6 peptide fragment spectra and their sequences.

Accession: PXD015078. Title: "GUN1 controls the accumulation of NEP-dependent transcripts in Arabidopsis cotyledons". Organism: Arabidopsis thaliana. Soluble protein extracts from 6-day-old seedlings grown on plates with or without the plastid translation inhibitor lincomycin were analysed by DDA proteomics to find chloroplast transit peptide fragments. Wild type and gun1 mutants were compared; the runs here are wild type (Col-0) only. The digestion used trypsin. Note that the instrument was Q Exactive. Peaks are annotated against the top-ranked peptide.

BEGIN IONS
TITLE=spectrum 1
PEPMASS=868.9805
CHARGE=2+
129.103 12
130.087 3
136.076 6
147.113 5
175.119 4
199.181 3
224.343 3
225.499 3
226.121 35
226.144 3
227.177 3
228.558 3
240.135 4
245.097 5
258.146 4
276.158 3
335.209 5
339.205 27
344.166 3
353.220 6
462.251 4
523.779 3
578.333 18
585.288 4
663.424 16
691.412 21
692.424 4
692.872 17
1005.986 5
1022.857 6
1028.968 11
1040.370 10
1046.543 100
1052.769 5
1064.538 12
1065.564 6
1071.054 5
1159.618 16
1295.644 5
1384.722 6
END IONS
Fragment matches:
ion	m/z
y1-H2O	129.103
y1-NH3	130.087
y1	147.113
int. PQ	226.121
b2	240.135
y2-H2O	258.146
y2	276.158
b3-H2O	335.209
int. LPQ	339.205
b3	353.220
y4	462.251
y10++	523.779
b5	578.333
int. PGTSIE	585.288
a6	663.424
b6	691.412
y13++	692.872
y10	1046.543
y11	1159.618
y13	1384.722
Sequence: (-17.03)-QKLPQLPGTSIESVEK 90%

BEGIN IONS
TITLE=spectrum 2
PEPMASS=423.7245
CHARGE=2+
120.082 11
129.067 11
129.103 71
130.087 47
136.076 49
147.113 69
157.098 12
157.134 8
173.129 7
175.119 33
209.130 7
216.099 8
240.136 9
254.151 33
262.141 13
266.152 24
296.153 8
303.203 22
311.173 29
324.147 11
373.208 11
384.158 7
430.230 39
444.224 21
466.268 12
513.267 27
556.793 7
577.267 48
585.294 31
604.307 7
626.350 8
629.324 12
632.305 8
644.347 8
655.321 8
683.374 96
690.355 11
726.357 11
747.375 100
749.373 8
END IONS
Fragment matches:
ion	m/z
a2	129.103
y1-NH3	130.087
y1	147.113
b2	157.098
y3	373.208
y4	430.230
y5-CH4SO	513.267
y5	577.267
y6-CH4SO	626.350
y7-CH4SO	683.374
y6	690.355
y7	747.375
Sequence: VGIM(+15.99)GPEK 99%

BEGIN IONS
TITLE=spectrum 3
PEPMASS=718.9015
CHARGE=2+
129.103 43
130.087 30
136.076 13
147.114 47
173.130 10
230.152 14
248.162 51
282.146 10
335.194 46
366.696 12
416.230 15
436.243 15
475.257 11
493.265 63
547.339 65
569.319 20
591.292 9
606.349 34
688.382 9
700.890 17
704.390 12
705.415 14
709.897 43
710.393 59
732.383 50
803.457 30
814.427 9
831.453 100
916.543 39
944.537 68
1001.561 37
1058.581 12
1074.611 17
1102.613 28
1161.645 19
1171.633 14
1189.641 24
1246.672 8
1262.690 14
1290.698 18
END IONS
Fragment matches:
ion	m/z
y1-H2O	129.103
y1-NH3	130.087
immonium Y	136.076
y1	147.114
y2-H2O	230.152
y2	248.162
y3	335.194
b6++	366.696
b7++	416.230
y4	436.243
y5-H2O	475.257
y5	493.265
b5	569.319
y6	606.349
a6	704.390
y7	705.415
prec-H2O++	709.897
prec-NH3++	710.393
b6	732.383
a7	803.457
b7-NH3	814.427
b7	831.453
a8	916.543
b8	944.537
b9	1001.561
a10	1074.611
b10	1102.613
a11	1161.645
b11-H2O	1171.633
b11	1189.641
y12-H2O	1262.690
b12	1290.698
Sequence: RVNQAYVIGTSTK 99%

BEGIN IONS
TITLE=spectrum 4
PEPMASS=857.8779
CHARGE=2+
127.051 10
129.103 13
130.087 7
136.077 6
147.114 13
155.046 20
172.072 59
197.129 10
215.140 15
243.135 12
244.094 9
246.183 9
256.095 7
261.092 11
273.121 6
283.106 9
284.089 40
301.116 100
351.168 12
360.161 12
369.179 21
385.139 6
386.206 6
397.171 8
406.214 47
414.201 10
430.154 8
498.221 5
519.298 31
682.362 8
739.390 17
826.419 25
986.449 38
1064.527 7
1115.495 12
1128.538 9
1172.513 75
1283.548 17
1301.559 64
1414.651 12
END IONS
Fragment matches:
ion	m/z
y1-H2O	129.103
y1-NH3	130.087
immonium Y	136.077
y1	147.114
b2-NH3	155.046
b2	172.072
int. EI-CO	215.140
int. EI	243.135
int. NE	244.094
y2	246.183
a3	273.121
b3-H2O	283.106
b3-NH3	284.089
b3	301.116
a4	386.206
b4-NH3	397.171
y3	406.214
b4	414.201
y4	519.298
y5	682.362
y6	739.390
y7	826.419
y8	986.449
y9	1115.495
y10	1172.513
y11-H2O	1283.548
y11	1301.559
y12	1414.651
Sequence: GNEIEGEC(+57.02)SGYLC(+57.02)VK 99%

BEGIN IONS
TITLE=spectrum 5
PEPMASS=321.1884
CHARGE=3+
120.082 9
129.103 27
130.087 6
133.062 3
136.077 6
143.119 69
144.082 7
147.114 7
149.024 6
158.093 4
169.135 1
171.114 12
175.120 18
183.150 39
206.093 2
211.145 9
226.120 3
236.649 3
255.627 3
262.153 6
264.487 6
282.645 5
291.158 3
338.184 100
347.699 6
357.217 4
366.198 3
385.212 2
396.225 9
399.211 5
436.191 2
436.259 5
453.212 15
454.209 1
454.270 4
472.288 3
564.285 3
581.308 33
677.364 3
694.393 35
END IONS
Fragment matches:
ion	m/z
immonium Y	136.077
a2	143.119
y1-NH3	158.093
b2	171.114
y1	175.120
int. PL-CO	183.150
int. PL	211.145
y6+++	264.487
y4-NH3++	282.645
y4++	291.158
y2	338.184
y5++	347.699
int. LKD	357.217
y6++	396.225
y3	453.212
int. PLKD	454.270
y4-NH3	564.285
y4	581.308
y5-NH3	677.364
y5	694.393
Sequence: AVPLKDYR 99%

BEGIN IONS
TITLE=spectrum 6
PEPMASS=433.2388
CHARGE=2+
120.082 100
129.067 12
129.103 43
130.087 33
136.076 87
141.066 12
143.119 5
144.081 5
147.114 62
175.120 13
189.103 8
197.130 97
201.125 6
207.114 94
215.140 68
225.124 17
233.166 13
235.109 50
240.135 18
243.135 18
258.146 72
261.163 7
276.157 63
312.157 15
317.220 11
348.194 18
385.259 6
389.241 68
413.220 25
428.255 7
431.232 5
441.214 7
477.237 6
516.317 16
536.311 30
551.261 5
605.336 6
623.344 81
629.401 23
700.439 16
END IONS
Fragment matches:
ion	m/z
immonium F	120.082
y1-H2O	129.103
y1-NH3	130.087
y1	147.114
int. LS	201.125
int. SF-CO	207.114
a2	215.140
b2-H2O	225.124
int. FI-CO	233.166
int. SF	235.109
b2	243.135
y2-H2O	258.146
int. FI	261.163
y2	276.157
b3-H2O	312.157
int. LSF	348.194
y3	389.241
b4	477.237
y4	536.311
y5-H2O	605.336
y5	623.344
Sequence: ELSFIEK 99%